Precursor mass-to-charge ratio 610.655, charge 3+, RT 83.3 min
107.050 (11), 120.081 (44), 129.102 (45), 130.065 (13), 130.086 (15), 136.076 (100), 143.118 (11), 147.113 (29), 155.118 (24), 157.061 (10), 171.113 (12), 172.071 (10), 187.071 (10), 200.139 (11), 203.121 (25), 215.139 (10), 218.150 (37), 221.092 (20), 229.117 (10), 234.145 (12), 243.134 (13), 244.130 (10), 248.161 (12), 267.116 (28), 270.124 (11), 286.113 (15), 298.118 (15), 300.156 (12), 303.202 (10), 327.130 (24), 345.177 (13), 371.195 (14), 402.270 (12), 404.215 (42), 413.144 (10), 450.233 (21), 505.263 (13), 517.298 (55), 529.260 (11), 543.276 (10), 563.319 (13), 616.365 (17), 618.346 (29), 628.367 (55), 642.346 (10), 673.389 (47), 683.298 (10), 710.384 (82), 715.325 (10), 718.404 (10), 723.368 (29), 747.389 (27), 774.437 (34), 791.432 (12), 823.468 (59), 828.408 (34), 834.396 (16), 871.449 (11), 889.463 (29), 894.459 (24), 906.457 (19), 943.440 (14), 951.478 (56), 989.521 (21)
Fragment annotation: 129.102 y1-H2O | 130.086 y1-NH3 | 143.118 a2 | 147.113 y1 | 171.113 b2 | 200.139 y2-H2O | 218.150 y2 | 300.156 GEL internal | 371.195 LGEA internal | 404.215 y4 | 517.298 y5 | 543.276 b5 | 616.365 y6 | 642.346 b6 | 673.389 y7 | 774.437 y8 | 828.408 b8 | 871.449 y9-H2O | 889.463 y9
Rank 1: LGN(deam)KEVGELDTGVLGEAK
Confidence: good, 95%
PTMs: deamidation on N3 | Monoisotopic mass: 1828.9418 Da | Matched intensity: 32% | Backbone bonds with an ion: 12 of 17 | Protein match: 50S ribosomal protein L3 (rplC, A0AAI8MLM1) | Location: 75-92 | Species: Helicobacter cinaedi | Residues the ladder does not order: L1-G2, N3-E5, G7-E8, G15-E16

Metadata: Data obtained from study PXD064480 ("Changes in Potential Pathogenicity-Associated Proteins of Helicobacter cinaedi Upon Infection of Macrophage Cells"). Species sampled: Helicobacter cinaedi CCUG 18818 = ATCC BAA-847. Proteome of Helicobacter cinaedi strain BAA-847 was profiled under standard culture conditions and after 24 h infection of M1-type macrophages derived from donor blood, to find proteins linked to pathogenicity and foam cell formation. The sample: strain: ATCC BAA-847. Proteins were digested with trypsin. Instrument | Q Exactive HF.